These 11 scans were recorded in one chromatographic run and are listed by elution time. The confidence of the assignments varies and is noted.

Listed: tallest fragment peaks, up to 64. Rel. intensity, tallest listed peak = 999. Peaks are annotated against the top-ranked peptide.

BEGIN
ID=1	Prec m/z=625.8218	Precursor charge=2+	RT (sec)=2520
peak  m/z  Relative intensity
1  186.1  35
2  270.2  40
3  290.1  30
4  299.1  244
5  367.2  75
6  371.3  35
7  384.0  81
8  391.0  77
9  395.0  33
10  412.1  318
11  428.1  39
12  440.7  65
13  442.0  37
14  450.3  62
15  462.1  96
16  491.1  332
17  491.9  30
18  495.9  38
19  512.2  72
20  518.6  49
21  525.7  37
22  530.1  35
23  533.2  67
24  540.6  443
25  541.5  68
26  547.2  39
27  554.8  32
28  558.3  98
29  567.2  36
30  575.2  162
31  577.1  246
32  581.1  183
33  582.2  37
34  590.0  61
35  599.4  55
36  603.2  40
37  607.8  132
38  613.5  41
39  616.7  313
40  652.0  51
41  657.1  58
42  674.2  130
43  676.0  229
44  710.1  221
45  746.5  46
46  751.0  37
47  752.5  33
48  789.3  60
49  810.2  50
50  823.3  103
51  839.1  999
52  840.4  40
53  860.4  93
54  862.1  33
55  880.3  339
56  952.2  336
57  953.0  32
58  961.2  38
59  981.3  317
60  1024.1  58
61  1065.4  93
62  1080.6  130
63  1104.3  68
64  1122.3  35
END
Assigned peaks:
186.1,b_2
290.1,y_2
299.1,b_3
384.0,a_4
391.0,y_3
395.0,b_4-NH3
412.1,b_4
462.1,y_4
533.2,y_9^2
547.2,a_5
558.3,b_5-NH3
575.2,b_5
577.1,y_5
581.1,y_10-H2O^2
616.7,p-H2O^2
657.1,b_6-NH3
674.2,b_6
676.0,y_6
789.3,b_7
839.1,y_7
860.4,b_8
952.2,y_8
953.0,y_8 M+1
961.2,b_9
1065.4,y_9
Potential peptides:
  ANLIYVDATDR	firm

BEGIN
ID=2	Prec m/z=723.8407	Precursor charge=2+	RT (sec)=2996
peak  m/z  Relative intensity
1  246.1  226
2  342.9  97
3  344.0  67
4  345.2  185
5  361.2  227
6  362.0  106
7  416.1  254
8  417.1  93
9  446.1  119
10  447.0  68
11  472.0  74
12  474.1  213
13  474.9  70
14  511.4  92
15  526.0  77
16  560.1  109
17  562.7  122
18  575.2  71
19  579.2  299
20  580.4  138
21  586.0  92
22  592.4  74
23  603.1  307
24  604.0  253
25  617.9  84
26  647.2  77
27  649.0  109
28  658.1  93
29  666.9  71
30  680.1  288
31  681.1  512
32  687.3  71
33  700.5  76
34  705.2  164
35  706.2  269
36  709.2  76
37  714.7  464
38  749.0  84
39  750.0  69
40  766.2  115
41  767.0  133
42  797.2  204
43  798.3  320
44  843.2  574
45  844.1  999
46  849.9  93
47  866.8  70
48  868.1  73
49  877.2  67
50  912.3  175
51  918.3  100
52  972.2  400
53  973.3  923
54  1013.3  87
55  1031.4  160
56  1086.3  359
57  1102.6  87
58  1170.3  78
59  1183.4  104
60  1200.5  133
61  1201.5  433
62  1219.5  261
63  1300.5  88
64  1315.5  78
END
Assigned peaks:
246.1,y_2
345.2,y_3
416.1,y_4
417.1,y_4 M+1
579.2,y_5
586.0,b_5-H2O
658.1,y_11^2
680.1,y_6
714.7,p-H2O^2
767.0,b_6
843.2,y_7
868.1,b_7
972.2,y_8
1013.3,b_8-H2O
1031.4,b_8
1102.6,b_9
1183.4,b_10-H2O or y_10-NH3
1200.5,y_10
1201.5,b_10
1315.5,y_11
Potential peptides:
  MN[+0.9840]DLEYTYAVAR	tentative
  MNDLEYTYAVAR selected as M+1	speculative

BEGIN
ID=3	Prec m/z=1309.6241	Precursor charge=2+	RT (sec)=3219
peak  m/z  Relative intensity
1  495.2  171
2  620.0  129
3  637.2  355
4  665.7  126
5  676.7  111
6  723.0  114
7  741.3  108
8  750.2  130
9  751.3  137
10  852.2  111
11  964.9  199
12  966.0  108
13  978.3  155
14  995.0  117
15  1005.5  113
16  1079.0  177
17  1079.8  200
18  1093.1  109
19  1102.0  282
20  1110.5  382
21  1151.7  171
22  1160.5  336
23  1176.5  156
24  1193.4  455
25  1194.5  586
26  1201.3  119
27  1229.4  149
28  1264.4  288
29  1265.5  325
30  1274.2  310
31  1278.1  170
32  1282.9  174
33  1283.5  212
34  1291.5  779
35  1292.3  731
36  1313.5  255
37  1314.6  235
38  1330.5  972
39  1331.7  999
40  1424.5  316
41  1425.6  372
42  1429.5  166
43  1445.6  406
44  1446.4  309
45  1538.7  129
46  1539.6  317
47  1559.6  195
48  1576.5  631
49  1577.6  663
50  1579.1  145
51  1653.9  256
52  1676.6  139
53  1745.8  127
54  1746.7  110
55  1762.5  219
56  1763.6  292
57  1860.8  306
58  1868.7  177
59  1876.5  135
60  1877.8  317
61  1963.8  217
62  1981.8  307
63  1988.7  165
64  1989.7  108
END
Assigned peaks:
637.2,y_5
741.3,b_7
750.2,y_6
995.0,y_17-H2O^2
1102.0,y_19-H2O^2
1160.5,y_20^2
1176.5,y_10-H2O
1194.5,y_10
1274.2,y_22^2
1313.5,y_11-H2O
1314.6,y_11-H2O M+1
1331.7,y_11
1424.5,b_13
1429.5,y_12-NH3
1539.6,b_14
1559.6,y_13-H2O
1653.9,b_15
1676.6,y_14
1763.6,y_15
1868.7,b_17
1877.8,y_16
1963.8,b_18-H2O
1981.8,b_18
1988.7,y_17-H2O
1989.7,y_17-H2O M+1
Potential peptides:
  AQVVTIENSVMDHN[+0.9840]NNTIQNGYR	fair
  AQVVTIENSVMDHNN[+0.9840]NTIQNGYR	speculative

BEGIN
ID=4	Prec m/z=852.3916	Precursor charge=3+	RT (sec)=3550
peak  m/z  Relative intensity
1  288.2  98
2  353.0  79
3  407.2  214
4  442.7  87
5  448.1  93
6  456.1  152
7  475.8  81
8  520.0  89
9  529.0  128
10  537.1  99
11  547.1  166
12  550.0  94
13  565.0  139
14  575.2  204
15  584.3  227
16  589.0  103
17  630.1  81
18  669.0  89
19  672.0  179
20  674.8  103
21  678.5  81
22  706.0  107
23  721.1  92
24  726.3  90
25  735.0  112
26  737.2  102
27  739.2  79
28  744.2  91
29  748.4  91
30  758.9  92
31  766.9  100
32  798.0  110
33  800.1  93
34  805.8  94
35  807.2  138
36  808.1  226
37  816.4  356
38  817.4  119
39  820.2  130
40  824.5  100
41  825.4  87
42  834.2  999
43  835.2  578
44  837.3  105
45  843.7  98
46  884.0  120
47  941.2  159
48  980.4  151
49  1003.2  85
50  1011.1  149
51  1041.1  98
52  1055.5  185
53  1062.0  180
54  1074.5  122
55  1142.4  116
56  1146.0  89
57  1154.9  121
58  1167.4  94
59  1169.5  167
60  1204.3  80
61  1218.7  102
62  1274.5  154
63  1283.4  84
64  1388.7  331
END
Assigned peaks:
442.7,y_8^2
456.1,y_4
584.3,y_11^2
808.1,b_14^2
941.2,y_9
980.4,y_18^2
1062.0,y_19^2
1154.9,y_21^2
1167.4,y_11
1204.3,y_22^2
1274.5,b_11
1388.7,b_12
Potential peptides:
  FVADYALEHDINPEGPETTN[+0.9840]GHK	fair

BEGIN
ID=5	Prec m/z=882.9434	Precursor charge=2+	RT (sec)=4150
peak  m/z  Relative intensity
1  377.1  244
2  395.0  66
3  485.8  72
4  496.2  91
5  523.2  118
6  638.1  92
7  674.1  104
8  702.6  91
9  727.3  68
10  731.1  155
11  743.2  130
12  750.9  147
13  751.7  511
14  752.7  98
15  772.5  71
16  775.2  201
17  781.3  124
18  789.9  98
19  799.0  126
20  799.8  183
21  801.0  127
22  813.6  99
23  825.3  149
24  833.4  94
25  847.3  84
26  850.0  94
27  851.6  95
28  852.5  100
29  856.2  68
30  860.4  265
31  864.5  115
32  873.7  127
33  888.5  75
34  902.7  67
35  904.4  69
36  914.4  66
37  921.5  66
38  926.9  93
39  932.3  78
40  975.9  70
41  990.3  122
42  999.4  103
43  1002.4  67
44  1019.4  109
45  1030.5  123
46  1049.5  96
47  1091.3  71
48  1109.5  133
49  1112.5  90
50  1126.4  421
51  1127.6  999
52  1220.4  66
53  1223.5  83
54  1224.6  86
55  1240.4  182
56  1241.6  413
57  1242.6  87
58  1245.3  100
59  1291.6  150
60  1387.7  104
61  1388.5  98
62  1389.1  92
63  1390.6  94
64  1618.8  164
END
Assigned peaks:
377.1,b_3
496.2,a_4
523.2,y_4
638.1,b_5
751.7,y_12^2
781.3,y_6-H2O
1109.5,y_9-NH3
1126.4,y_9
1223.5,b_10-H2O or y_10-NH3
1224.6,b_10-NH3
1240.4,y_10
1241.6,b_10
1242.6,b_10 M+1
1387.7,y_11
Potential peptides:
  YVNFNPTEYLGYRK selected as M+1	firm

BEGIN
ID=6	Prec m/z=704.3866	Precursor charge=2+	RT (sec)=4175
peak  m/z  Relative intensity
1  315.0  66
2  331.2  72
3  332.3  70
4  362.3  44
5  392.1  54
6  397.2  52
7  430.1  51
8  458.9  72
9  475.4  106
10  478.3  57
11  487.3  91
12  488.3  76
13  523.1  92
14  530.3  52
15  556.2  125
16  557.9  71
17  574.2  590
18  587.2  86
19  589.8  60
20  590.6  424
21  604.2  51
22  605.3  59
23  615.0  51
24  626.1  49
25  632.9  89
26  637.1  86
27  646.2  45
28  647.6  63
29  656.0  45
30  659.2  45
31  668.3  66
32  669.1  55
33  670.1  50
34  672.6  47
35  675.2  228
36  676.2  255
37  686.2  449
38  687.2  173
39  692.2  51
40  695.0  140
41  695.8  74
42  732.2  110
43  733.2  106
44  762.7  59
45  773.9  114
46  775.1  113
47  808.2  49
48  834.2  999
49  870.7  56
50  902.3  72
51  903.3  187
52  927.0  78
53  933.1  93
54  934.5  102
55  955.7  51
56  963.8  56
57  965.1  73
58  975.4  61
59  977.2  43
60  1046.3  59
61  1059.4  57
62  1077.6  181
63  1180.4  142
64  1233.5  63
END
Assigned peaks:
331.2,y_3
392.1,b_3
430.1,y_4
487.3,y_5
556.2,y_6-H2O
574.2,y_6
589.8,y_11^2
605.3,a_5
632.9,b_5
675.2,y_7
695.0,p-H2O^2
732.2,b_6
903.3,b_8-NH3
977.2,b_9
1059.4,b_10-NH3
Potential peptides:
  LDYLQVTSGVGVR selected as M+1	firm

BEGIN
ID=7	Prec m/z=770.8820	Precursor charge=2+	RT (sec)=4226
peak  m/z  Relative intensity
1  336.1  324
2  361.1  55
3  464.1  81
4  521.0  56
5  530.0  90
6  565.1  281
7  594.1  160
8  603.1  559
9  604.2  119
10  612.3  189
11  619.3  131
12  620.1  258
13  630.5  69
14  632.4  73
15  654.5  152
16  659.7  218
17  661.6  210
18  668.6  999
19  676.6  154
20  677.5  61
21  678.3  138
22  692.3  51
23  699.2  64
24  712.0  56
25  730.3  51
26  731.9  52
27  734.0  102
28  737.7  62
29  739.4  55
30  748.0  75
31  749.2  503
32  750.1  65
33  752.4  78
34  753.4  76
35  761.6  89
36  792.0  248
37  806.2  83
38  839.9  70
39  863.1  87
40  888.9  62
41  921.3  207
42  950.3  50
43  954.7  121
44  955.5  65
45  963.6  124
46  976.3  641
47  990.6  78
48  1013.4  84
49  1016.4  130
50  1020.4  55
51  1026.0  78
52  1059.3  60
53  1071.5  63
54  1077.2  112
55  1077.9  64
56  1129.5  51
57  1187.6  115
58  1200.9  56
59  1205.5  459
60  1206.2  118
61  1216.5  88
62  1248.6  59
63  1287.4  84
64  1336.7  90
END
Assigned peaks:
336.1,y_2
464.1,y_3
521.0,b_5
565.1,y_4
603.1,b_6-NH3 or b_12^2
620.1,b_6
668.6,b_13^2
678.3,y_5
749.2,b_7
750.1,b_7 M+1
761.6,p-H2O^2
792.0,y_7
806.2,b_8
863.1,b_9
921.3,y_8
976.3,b_10
1020.4,y_9
1059.3,b_11-H2O
1077.2,b_11
1187.6,b_12-H2O
1205.5,b_12
1336.7,b_13
Potential peptides:
  ALQHAVEGGITQMW	firm

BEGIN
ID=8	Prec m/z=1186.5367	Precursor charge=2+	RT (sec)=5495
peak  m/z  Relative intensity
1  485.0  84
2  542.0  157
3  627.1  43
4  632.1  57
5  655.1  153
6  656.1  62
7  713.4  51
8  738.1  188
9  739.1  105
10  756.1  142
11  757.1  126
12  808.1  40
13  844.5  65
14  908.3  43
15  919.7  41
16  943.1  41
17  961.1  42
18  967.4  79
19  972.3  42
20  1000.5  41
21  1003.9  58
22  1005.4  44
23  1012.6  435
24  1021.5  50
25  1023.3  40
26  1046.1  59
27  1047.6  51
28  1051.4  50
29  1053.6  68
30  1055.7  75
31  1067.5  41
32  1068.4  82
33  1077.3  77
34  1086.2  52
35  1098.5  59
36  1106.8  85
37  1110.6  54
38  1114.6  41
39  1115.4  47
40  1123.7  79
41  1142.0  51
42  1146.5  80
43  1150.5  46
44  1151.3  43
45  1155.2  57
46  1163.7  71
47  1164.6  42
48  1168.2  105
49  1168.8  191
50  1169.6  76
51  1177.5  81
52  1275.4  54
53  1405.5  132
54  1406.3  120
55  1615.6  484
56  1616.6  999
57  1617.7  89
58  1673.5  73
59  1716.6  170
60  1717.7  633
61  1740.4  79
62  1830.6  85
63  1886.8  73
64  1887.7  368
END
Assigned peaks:
485.0,b_4
542.0,b_5
627.1,a_6
632.1,y_5
655.1,b_6
656.1,b_6 M+1
738.1,b_7-H2O
739.1,b_7-H2O M+1
756.1,b_7
1012.6,y_16^2
1150.5,y_18^2
1405.5,y_10
1615.6,y_12
1716.6,y_13
1886.8,y_15
Potential peptides:
  AFEHGITPIMC[+125.0477]C[+125.0477]GESLEQR selected as M+1	good

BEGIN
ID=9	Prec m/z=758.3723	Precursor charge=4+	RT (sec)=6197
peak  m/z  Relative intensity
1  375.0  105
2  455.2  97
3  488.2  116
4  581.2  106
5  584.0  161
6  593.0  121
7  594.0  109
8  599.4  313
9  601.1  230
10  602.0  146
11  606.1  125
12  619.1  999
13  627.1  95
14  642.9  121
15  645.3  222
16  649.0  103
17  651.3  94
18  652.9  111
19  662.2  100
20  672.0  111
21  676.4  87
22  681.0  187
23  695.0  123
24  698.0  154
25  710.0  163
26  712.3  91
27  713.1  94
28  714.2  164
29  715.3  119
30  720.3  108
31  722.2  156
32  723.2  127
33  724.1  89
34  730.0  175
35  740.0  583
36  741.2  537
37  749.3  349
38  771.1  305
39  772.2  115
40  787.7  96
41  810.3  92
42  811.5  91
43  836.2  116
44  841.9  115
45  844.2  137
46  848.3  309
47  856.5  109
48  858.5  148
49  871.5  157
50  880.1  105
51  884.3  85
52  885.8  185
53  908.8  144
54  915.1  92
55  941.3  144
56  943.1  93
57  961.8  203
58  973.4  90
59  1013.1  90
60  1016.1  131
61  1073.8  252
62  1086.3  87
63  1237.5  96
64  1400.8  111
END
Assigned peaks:
375.0,y_2
488.2,y_3
601.1,y_4
714.2,y_5
771.1,y_6
772.2,y_6 M+1
844.2,b_15^2
848.3,b_24^3
884.3,y_7
941.3,y_8
Potential peptides:
  LLHTDTHFSTFGTNNEEGSGLGLLLC[+125.0477]K selected as M+1	good
  LLHTDTHFSTFGTN[+0.9840]NEEGSGLGLLLC[+125.0477]K	speculative

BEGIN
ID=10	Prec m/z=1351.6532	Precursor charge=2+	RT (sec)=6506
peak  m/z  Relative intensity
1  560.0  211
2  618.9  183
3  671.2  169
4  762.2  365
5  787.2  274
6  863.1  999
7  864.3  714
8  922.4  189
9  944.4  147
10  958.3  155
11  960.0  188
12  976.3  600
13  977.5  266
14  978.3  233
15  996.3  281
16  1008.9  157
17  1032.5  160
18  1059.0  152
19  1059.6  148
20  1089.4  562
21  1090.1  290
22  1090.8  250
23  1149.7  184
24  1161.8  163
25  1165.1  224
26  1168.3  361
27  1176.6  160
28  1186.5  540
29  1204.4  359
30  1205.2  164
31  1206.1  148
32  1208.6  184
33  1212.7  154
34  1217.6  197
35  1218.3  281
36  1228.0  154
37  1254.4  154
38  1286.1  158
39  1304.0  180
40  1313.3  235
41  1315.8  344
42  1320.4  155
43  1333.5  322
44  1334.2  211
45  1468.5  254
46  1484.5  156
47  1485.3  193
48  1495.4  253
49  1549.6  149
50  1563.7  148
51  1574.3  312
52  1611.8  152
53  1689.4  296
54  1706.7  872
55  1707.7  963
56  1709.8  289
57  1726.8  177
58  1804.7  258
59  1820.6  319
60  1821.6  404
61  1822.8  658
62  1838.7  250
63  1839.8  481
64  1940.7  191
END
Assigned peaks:
762.2,y_7
863.1,y_8
864.3,y_8 M+1
958.3,y_9-H2O
976.3,y_9
996.3,b_8
1089.4,y_10
1165.1,y_20^2
1217.6,y_11
1468.5,b_12-NH3
1706.7,y_15
1707.7,y_15 M+1
1820.6,y_16
1821.6,b_15-H2O
1839.8,b_15
1940.7,b_16
Potential peptides:
  FLLYTN[+0.9840]ENPDNYQLITSDASNIR	tentative
  FLLYTNEN[+0.9840]PDNYQLITSDASNIR	speculative
  FLLYTNENPDN[+0.9840]YQLITSDASNIR	speculative

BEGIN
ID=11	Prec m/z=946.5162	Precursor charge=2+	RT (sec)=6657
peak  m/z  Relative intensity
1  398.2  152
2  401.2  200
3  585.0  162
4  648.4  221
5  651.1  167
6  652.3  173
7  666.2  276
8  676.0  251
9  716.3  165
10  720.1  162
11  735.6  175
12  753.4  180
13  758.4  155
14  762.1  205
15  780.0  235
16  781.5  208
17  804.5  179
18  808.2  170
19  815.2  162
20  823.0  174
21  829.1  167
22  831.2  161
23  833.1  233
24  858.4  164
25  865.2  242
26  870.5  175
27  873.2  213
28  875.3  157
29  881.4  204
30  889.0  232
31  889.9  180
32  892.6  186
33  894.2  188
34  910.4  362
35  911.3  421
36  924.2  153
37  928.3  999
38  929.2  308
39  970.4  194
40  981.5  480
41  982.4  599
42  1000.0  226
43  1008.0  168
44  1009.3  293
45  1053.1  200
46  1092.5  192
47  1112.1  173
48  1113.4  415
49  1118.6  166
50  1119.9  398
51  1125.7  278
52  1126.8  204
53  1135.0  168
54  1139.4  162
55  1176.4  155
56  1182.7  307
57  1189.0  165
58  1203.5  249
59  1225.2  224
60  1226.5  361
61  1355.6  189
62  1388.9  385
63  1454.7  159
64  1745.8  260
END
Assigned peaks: none made
Potential peptides: unknown

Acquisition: The proteins underwent trypsin digestion. Acquired on Orbitrap Fusion Lumos with CID. Fragment masses are of low resolution, good to about 0.5 m/z.